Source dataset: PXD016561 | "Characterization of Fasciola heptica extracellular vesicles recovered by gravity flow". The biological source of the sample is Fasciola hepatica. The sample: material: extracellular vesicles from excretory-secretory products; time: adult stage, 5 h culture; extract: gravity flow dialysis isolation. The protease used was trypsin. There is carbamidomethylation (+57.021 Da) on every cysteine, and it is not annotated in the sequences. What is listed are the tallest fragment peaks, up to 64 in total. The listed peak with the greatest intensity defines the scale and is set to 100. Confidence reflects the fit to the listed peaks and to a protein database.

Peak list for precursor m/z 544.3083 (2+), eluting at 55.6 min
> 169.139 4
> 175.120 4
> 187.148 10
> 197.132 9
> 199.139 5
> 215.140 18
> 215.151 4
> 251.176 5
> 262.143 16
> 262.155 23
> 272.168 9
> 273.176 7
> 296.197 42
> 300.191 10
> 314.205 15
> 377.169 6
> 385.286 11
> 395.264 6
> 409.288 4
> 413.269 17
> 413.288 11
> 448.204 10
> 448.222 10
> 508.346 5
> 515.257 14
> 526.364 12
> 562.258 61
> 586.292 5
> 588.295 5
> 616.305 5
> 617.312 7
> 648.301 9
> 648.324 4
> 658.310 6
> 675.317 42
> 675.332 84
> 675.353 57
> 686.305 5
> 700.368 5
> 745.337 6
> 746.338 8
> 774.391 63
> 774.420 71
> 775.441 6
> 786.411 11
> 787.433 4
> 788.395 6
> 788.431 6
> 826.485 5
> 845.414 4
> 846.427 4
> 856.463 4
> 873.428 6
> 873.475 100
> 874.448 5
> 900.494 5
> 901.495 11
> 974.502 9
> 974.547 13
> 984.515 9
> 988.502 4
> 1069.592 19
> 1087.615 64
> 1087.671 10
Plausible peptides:
1. LTVVLNADSR, confident, 99%
Modified residues: none; Molecular formula: C46H82N14O16; Monoisotopic mass: 1086.6033 Da; Matched intensity: 55%; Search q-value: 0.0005; Measured neutral mass: 1086.602 Da; Order taken from the database: L1-T2, A7-D8
Identified fragments:
> 169.139 4 (?)
> 175.120 4 (y1)
> 187.148 10 (a2)
> 197.132 9 (b2-18)
> 199.139 5 (?)
> 215.140 18 (b2)
> 215.151 4 (?)
> 251.176 5 (?)
> 262.143 16 (?)
> 262.155 23 (y2)
> 272.168 9 (?)
> 273.176 7 (?)
> 296.197 42 (b3-18)
> 300.191 10 (?)
> 314.205 15 (b3)
> 377.169 6 (?)
> 385.286 11 (a4)
> 395.264 6 (b4-18)
> 409.288 4 (?)
> 413.269 17 (b4)
> 413.288 11 (?)
> 448.204 10 (?)
> 448.222 10 (y4)
> 508.346 5 (b5-18)
> 515.257 14 (?)
> 526.364 12 (b5)
> 562.258 61 (y5)
> 586.292 5 (?)
> 588.295 5 (?)
> 616.305 5 (?)
> 617.312 7 (?)
> 648.301 9 (?)
> 648.324 4 (?)
> 658.310 6 (y6-17)
> 675.317 42 (?)
> 675.332 84 (y6)
> 675.353 57 (?)
> 686.305 5 (?)
> 700.368 5 (?)
> 745.337 6 (?)
> 746.338 8 (?)
> 774.391 63 (?)
> 774.420 71 (y7)
> 775.441 6 (?)
> 786.411 11 (?)
> 787.433 4 (?)
> 788.395 6 (?)
> 788.431 6 (?)
> 826.485 5 (?)
> 845.414 4 (?)
> 846.427 4 (?)
> 856.463 4 (y8-17)
> 873.428 6 (?)
> 873.475 100 (y8)
> 874.448 5 (?)
> 900.494 5 (?)
> 901.495 11 (?)
> 974.502 9 (?)
> 974.547 13 (?)
> 984.515 9 (?)
> 988.502 4 (?)
> 1069.592 19 (?)
> 1087.615 64 (precursor)
> 1087.671 10 (?)
Probably mixed in: SVISLAQDPR, 2+, precursor 543.30. Ions: b3 300.191, y4 515.257, y5 586.292, y7 786.411